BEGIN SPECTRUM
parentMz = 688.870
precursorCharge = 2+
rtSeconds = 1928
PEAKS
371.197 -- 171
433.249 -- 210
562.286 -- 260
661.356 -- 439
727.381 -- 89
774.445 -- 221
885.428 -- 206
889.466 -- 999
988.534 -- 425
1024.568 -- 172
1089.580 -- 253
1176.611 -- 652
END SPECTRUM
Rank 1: SLSTVDIVEAQSK (0.99)
Modified residues: none; Theoretical neutral mass: 1375.7195 Da; Explained intensity: 83%; Bond coverage: 7 of 12; From protein: NAD(P)H-quinone oxidoreductase subunit 1, chloroplastic (ndhA, Q37165); Protein's organism: Arabidopsis thaliana; Cleavage: one end was not made by the enzyme
Fragment annotation: 562.29 is y5; 661.36 is y6; 774.45 is y7; 889.47 is y8; 988.53 is y9; 1089.58 is y10; 1176.61 is y11; 371.20 is b4-H2O

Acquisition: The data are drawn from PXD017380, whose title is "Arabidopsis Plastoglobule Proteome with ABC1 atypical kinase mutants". Sample: Arabidopsis thaliana. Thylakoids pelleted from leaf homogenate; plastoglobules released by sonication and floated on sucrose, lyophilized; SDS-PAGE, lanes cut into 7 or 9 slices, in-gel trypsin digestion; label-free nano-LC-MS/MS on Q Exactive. The sample: strain: Col-0; time: 2.5 weeks growth; medium: soil, 16 hour photoperiod. Protein digestion was performed with trypsin. Instrument | Q Exactive.